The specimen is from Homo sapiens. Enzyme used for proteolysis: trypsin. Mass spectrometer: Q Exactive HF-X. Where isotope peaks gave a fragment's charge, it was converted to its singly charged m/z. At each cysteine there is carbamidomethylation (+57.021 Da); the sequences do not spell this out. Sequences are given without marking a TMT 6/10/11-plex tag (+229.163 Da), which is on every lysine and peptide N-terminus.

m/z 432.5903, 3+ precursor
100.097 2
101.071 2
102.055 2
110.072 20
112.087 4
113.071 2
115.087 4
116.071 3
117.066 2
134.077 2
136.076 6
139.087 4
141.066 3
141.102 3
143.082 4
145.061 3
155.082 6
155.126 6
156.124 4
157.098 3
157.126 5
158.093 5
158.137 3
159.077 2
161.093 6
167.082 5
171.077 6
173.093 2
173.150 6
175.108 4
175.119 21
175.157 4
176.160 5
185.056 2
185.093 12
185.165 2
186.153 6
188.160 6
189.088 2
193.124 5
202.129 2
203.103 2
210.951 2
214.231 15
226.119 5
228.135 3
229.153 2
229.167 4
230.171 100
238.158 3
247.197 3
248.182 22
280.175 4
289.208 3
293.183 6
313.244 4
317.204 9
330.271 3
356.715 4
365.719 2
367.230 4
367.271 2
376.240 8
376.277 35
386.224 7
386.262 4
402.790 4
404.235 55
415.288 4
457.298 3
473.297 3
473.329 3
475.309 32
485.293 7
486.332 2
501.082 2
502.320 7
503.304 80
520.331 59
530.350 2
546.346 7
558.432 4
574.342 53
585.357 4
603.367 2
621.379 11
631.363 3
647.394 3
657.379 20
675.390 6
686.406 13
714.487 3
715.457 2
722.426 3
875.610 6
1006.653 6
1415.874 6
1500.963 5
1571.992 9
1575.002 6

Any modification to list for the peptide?
No, none.

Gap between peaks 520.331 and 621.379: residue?
Observed difference: 101.048. Matching residue: threonine (T). Residue mass: 101.048.

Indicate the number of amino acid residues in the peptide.
9 residues.

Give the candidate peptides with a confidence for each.
SSVATTSGK
Match confidence: 99%

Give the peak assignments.
whole tag (230.171), b3 (503.304), y3 (520.331), b2 (404.235), b4 (574.342), y1 (376.277), a3 (475.309), b5-H2O (657.379), internal TT-H2O (185.093), y4 (621.379), b1 (317.204), a2 (376.240), b2-H2O (386.224), a4 (546.346), b3-H2O (485.293), y3-H2O (502.320), b5 (675.390), internal TS-H2O (171.077), internal AT-H2O (155.082), internal TS-CO (161.093), y2-H2O (415.288), internal TT-CO (175.108), internal SG (145.061), a5 (647.394), y5 (722.426), a1 (289.208), internal AT (173.093), internal TS (189.088), y4-H2O (603.367), internal SG-CO (117.066), internal TT (203.103)

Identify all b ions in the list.
b1, b2, b3, b4 and b5.